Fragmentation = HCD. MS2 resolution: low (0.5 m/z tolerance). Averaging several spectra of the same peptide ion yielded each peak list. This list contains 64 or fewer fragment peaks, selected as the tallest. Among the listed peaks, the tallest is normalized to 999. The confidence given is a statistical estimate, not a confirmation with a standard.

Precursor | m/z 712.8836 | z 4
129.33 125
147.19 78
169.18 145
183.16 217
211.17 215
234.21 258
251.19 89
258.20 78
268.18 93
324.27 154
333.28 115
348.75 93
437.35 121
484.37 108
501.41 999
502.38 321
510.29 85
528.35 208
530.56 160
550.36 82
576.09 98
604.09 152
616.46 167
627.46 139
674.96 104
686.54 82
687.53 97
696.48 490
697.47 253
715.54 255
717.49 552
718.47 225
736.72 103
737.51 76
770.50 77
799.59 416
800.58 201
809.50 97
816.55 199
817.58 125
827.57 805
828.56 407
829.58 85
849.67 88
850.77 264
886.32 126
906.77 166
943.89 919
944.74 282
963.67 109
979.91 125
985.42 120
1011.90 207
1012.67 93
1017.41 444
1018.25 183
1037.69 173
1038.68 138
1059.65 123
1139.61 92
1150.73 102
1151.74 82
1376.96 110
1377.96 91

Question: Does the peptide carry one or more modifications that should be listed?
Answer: Yes, namely oxidation on M18.

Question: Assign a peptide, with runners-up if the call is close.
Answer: RLEEVSLPLIILHGEADM[+15.9949]VTDPAVSK (99%)

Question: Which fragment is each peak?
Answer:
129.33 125 n/a
147.19 78 y1
169.18 145 n/a
183.16 217 n/a
211.17 215 n/a
234.21 258 y2
251.19 89 n/a
258.20 78 n/a
268.18 93 n/a
324.27 154 n/a
333.28 115 y3
348.75 93 n/a
437.35 121 n/a
484.37 108 y5-NH3
501.41 999 y5
502.38 321 y5 iso1
510.29 85 n/a
528.35 208 b4
530.56 160 n/a
550.36 82 n/a
576.09 98 b10^2
604.09 152 n/a
616.46 167 y6
627.46 139 b5
674.96 104 y19^3
686.54 82 n/a
687.53 97 n/a
696.48 490 b6-H2O
697.47 253 n/a
715.54 255 n/a
717.49 552 y7
718.47 225 y7 iso1
736.72 103 n/a
737.51 76 n/a
770.50 77 n/a
799.59 416 a7 or y8-NH3
800.58 201 n/a
809.50 97 b7-H2O
816.55 199 y8
817.58 125 y8 iso1
827.57 805 b7
828.56 407 b7 iso1
829.58 85 n/a
849.67 88 n/a
850.77 264 b15^2
886.32 126 b16^2
906.77 166 y17^2
943.89 919 b17^2
944.74 282 n/a
963.67 109 y9
979.91 125 n/a
985.42 120 n/a
1011.90 207 y19^2
1012.67 93 n/a
1017.41 444 b18^2
1018.25 183 n/a
1037.69 173 b9
1038.68 138 b9 iso1
1059.65 123 n/a
1139.61 92 n/a
1150.73 102 b10
1151.74 82 b10 iso1
1376.96 110 b12
1377.96 91 b12 iso1